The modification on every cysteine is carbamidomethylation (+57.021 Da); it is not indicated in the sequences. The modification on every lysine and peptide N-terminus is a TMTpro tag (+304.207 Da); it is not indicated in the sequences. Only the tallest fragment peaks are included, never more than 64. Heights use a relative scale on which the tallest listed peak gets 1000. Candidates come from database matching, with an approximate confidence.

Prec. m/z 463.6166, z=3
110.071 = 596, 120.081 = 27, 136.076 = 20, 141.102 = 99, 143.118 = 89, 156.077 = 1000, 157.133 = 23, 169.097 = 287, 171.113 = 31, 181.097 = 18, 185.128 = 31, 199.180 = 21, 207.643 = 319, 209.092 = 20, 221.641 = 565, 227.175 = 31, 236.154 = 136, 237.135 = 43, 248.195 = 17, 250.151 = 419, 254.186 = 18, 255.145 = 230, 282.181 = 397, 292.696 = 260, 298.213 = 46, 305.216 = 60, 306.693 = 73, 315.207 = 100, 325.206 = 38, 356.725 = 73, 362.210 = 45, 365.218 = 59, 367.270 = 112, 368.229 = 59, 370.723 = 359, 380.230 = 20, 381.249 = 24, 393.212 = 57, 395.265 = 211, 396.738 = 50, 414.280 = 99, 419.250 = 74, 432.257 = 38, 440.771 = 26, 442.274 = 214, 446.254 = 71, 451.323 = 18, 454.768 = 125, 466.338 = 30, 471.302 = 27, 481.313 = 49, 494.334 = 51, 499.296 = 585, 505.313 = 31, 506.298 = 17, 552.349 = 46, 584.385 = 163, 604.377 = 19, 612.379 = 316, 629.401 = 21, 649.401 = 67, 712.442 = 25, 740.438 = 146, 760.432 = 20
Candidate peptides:
1. HGLQPALLVH [secure]
Intensity explained: 82% | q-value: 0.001 | Observed mass: 1387.828 Da
Peaks accounted for: 110.07 (imm H); 141.10 (internal-PA-28); 143.12 (internal-GL-28); 156.08 (y1); 157.13 (internal-AL-28); 169.10 (internal-PA); 171.11 (internal-GL); 185.13 (internal-AL); 199.18 (internal-LL-28); 221.64 (b1^2); 227.18 (internal-LL); 237.14 (y2-18); 250.15 (b2^2); 255.15 (y2); 282.18 (internal-PAL); 298.21 (internal-ALL); 305.22 (cleaved tag); 306.69 (b3^2); 325.21 (y6^2); 362.21 (b4-17^2); 368.23 (y3); 370.72 (b4^2); 395.27 (internal-PALL); 414.28 (a1); 419.25 (b5^2); 442.27 (b1); 446.25 (b6-17^2); 454.77 (b6^2); 471.30 (a2); 481.31 (y4); 494.33 (internal-PALLV); 499.30 (b2); 552.35 (y5); 584.39 (a3); 612.38 (b3); 649.40 (y6); 712.44 (a4); 740.44 (b4); 760.43 (y7-17)

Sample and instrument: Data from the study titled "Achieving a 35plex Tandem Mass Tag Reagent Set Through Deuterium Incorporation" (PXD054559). organism=Homo sapiens. Experimental condition: material: cells. Digestion: trypsin. Fragmented using HCD.